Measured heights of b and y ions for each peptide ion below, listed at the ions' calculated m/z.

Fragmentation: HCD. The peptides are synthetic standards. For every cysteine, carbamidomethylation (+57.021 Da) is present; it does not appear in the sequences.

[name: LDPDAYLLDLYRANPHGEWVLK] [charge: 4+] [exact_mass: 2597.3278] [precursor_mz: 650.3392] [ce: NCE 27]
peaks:
147.113, 14 <y1+>
229.118, 45 <b2+>
260.197, 4 <y2+>
483.264, 5 <y8++>
528.288, 10 <y13+++>
604.325, 5 <y15+++>
642.019, 8 <y16+++>
696.374, 22 <y17+++>
720.053, 20 <y18+++>
731.409, 11 <y6+>
735.386, 6 <y12++>
758.395, 25 <y19+++>
790.746, 100 <y20+++>
791.928, 10 <y13++>
817.415, 5 <b14++>
829.089, 8 <y21+++>
849.442, 21 <y14++>
905.984, 27 <y15++>
962.526, 23 <y16++>
1044.057, 7 <y17++>
1079.563, 11 <y9+>
1079.576, 11 <y18++>
1137.089, 6 <y19++>
END

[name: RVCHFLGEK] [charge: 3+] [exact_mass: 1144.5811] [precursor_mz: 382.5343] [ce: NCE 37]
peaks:
147.113, 32 <y1+>
256.177, 15 <b2+>
276.155, 6 <y2+>
277.137, 28 <b4++>
333.177, 29 <y3+>
350.671, 11 <b5++>
407.213, 1 <b6++>
416.207, 44 <b3+>
435.724, 2 <b7++>
446.261, 15 <y4+>
553.266, 100 <b4+>
593.329, 5 <y5+>
700.335, 7 <b5+>
870.440, 1 <b7+>
END

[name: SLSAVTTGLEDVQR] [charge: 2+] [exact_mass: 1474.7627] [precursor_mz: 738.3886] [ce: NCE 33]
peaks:
175.119, 58 <y1+>
201.123, 60 <b2+>
288.155, 20 <b3+>
303.178, 7 <y2+>
359.193, 24 <b4+>
402.246, 22 <y3+>
458.261, 6 <b5+>
517.273, 13 <y4+>
646.315, 13 <y5+>
759.400, 12 <y6+>
816.421, 54 <y7+>
917.469, 47 <y8+>
1018.516, 100 <y9+>
1117.585, 23 <y10+>
1275.654, 13 <y12+>
END

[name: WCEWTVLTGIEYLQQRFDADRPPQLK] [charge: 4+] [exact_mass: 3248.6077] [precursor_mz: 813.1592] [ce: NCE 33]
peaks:
147.113, 6 <y1+>
260.197, 4 <y2+>
347.117, 43 <b2+>
369.735, 7 <y6++>
462.767, 6 <y8++>
476.160, 30 <b3+>
582.361, 10 <y5+>
625.667, 4 <y15+++>
662.239, 5 <b4+>
668.681, 6 <y16+++>
671.865, 4 <y11++>
706.376, 8 <y17+++>
725.383, 18 <y18+++>
735.894, 10 <y12++>
738.462, 20 <y6+>
759.066, 33 <y19+++>
763.287, 4 <b5+>
796.760, 17 <y20+++>
799.924, 15 <y13++>
829.783, 7 <y21+++>
856.466, 25 <y14++>
862.355, 7 <b6+>
924.526, 12 <y8+>
937.997, 53 <y15++>
1002.518, 83 <y16++>
1059.061, 17 <y17++>
1087.571, 99 <y18++>
1138.095, 100 <y19++>
1186.621, 10 <y10+>
1194.637, 60 <y20++>
1244.171, 23 <y21++>
1294.695, 13 <y22++>
END

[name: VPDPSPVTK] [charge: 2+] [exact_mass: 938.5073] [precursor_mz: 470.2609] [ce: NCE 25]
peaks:
147.113, 1 <y1+>
197.128, 5 <b2+>
248.160, 2 <y2+>
312.155, 6 <b3+>
314.687, 2 <y6++>
372.200, 3 <y7++>
420.727, 100 <y8++>
444.282, 2 <y4+>
496.240, 1 <b5+>
531.314, 1 <y5+>
593.293, 1 <b6+>
628.366, 32 <y6+>
692.361, 1 <b7+>
743.393, 17 <y7+>
793.409, 1 <b8+>
840.446, 10 <y8+>
END

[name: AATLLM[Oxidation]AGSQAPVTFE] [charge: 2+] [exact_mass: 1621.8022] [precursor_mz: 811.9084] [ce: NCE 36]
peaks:
143.081, 6 <b2+>
148.060, 38 <y1+>
244.129, 35 <b3+>
295.129, 100 <y2+>
357.213, 21 <b4+>
396.177, 22 <y3+>
470.297, 18 <b5+>
495.245, 2 <y4+>
592.298, 32 <y5+>
617.333, 20 <b6+>
688.370, 16 <b7+>
745.391, 9 <b8+>
832.423, 7 <b9+>
960.482, 12 <b10+>
1031.519, 31 <b11+>
END

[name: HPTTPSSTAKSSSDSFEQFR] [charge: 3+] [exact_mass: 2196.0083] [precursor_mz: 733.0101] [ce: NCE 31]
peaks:
175.119, 11 <y1+>
235.119, 100 <b2+>
322.187, 3 <y2+>
437.214, 2 <b4+>
450.246, 7 <y3+>
504.759, 2 <b10++>
548.275, 6 <b11++>
579.289, 8 <y4+>
659.307, 15 <y11++>
694.826, 3 <y12++>
708.331, 3 <b7+>
726.357, 3 <y5+>
809.379, 6 <b8+>
813.389, 27 <y6+>
832.382, 3 <y15++>
880.416, 18 <b9+>
880.908, 41 <y16++>
928.416, 15 <y7+>
931.432, 18 <y17++>
981.956, 21 <y18++>
1015.448, 20 <y8+>
1030.482, 41 <y19++>
1102.480, 28 <y9+>
1189.512, 53 <y10+>
1317.607, 11 <y11+>
1388.644, 2 <y12+>
END

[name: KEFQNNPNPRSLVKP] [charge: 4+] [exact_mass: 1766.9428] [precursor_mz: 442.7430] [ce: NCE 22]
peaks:
116.071, 14 <y1+>
244.166, 2 <y2+>
258.145, 1 <b2+>
267.140, 4 <b4++>
324.161, 3 <b5++>
336.538, 48 <y9+++>
374.552, 1 <y10+++>
381.182, 11 <b6++>
398.756, 15 <y7++>
405.213, 6 <b3+>
412.567, 1 <y11+++>
455.777, 8 <y8++>
504.303, 100 <y9++>
533.272, 10 <b4+>
561.325, 10 <y10++>
618.346, 5 <y11++>
647.315, 10 <b5+>
761.358, 6 <b6+>
796.504, 1 <y7+>
END

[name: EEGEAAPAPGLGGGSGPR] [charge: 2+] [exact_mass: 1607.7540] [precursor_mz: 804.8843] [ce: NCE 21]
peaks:
259.092, 2 <b2+>
316.114, 2 <b3+>
445.157, 5 <b4+>
511.773, 10 <y12++>
516.194, 8 <b5+>
547.291, 5 <y13++>
587.231, 41 <b6+>
675.842, 5 <y16++>
755.321, 15 <b8+>
854.448, 35 <y10+>
925.485, 3 <y11+>
1022.538, 100 <y12+>
1093.575, 12 <y13+>
1164.612, 6 <y14+>
END

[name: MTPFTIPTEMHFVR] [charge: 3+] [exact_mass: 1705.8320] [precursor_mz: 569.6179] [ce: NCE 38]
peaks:
175.119, 21 <y1+>
233.095, 12 <b2+>
274.187, 5 <y2+>
279.661, 8 <y4++>
330.148, 1 <b3+>
345.181, 2 <y5++>
421.256, 12 <y3+>
460.226, 9 <y7++>
508.753, 54 <y8++>
558.315, 18 <y4+>
565.295, 5 <y9++>
689.353, 20 <y11++>
689.355, 20 <y5+>
691.348, 2 <b6+>
818.398, 14 <y6+>
919.445, 18 <y7+>
1016.498, 100 <y8+>
1018.491, 14 <b9+>
1129.582, 5 <y9+>
1230.630, 8 <y10+>
END

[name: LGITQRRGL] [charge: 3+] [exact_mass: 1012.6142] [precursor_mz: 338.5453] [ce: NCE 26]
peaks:
132.102, 1 <y1+>
171.113, 2 <b2+>
189.123, 1 <y2+>
315.196, 1 <y5++>
345.224, 1 <y3+>
365.720, 8 <y6++>
413.256, 1 <b7++>
422.262, 11 <y7++>
441.767, 1 <b8++>
450.772, 100 <y8++>
730.432, 1 <y6+>
END

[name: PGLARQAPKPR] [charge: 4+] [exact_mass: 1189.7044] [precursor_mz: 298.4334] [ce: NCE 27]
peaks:
136.589, 7 <y2++>
155.081, 7 <b2+>
175.119, 29 <y1+>
248.156, 3 <b5++>
249.163, 10 <y4++>
268.166, 3 <b3+>
272.172, 100 <y2+>
307.187, 2 <b9+++>
312.185, 22 <b6++>
346.217, 11 <y9+++>
347.703, 21 <b7++>
348.711, 3 <y6++>
365.224, 69 <y10+++>
400.267, 10 <y3+>
426.762, 4 <y7++>
460.277, 2 <b9++>
462.280, 45 <y8++>
495.304, 3 <b5+>
497.319, 33 <y4+>
568.357, 3 <y5+>
623.362, 6 <b6+>
694.399, 11 <b7+>
END